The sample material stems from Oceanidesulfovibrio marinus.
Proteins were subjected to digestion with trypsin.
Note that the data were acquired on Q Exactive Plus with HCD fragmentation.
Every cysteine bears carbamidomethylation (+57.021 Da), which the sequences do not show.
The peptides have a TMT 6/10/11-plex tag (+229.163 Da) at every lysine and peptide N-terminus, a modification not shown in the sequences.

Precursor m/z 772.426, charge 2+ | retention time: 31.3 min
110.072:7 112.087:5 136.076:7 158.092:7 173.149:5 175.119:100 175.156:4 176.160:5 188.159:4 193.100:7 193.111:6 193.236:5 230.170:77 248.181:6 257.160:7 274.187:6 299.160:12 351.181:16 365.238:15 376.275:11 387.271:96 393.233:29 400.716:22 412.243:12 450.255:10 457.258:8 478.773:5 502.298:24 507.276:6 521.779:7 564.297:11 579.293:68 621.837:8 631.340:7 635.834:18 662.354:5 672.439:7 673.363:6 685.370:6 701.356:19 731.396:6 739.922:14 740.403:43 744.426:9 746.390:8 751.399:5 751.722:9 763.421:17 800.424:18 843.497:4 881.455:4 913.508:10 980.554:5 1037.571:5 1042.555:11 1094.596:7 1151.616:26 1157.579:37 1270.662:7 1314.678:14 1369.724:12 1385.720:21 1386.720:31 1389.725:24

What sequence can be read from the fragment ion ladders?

The precursor at m/z 772.426 with charge 2+ has a neutral mass of 1542.837 Da.

y fragments, read from the C-terminus, starting with one water and one proton (19.018):
y1 175.119: +156.101 = R
y2 274.187: +99.068 = V
y3 387.271: +113.084 = L/I
y4 502.298: +115.027 = D
y5 631.340: +129.042 = E
y6 744.426: +113.086 = L/I
y7 843.497: +99.071 = V
y8 980.554: +137.057 = H
y9 1037.571: +57.017 = G
y10 1094.596: +57.025 = G
y11 1151.616: +57.020 = G
Interval from the last y ion to the full peptide (MH+): 392.23 = Y with the terminal +229.16

The b ladder begins at 1.007 (a proton) and is read from the N-terminus:
b1 393.233: +392.226 = Y with the terminal +229.16
b2 450.255: +57.022 = G
b3 507.276: +57.021 = G
b4 564.297: +57.021 = G
b5 701.356: +137.059 = H
b6 800.424: +99.068 = V
b7 913.508: +113.084 = L/I
b8 1042.555: +129.047 = E
b9 1157.579: +115.024 = D
b10 1270.662: +113.083 = L/I
b11 1369.724: +99.062 = V
Gap from the last b ion to MH+ - H2O: 156.11 = R

Peptide matched to the spectrum: YGGGHVIEDLVR, computed mass 1542.836 Da. The mass differences alone cannot distinguish L from I.

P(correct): 99%
Marked peaks: y1 at 175.119, y2 at 274.187, y3 at 387.271, y4 at 502.298, y5 at 631.340, y6 at 744.426, y7 at 843.497, y8 at 980.554, y9 at 1037.571, y10 at 1094.596, y11 at 1151.616, b1 at 393.233, b2 at 450.255, b3 at 507.276, b4 at 564.297, b5 at 701.356, b6 at 800.424, b6++ at 400.716, b7 at 913.508, b7++ at 457.258, b8 at 1042.555, b8++ at 521.779, b9 at 1157.579, b9++ at 579.293, b10 at 1270.662, b10++ at 635.834, b11 at 1369.724, b11++ at 685.370, y1-NH3 at 158.092, y2-NH3 at 257.160, a1 at 365.238, a5 at 673.363, prec-H2O++ at 763.421, Imm-H at 110.072, Imm-R-NH3 at 112.087, Imm-Y at 136.076, whole tag at 230.170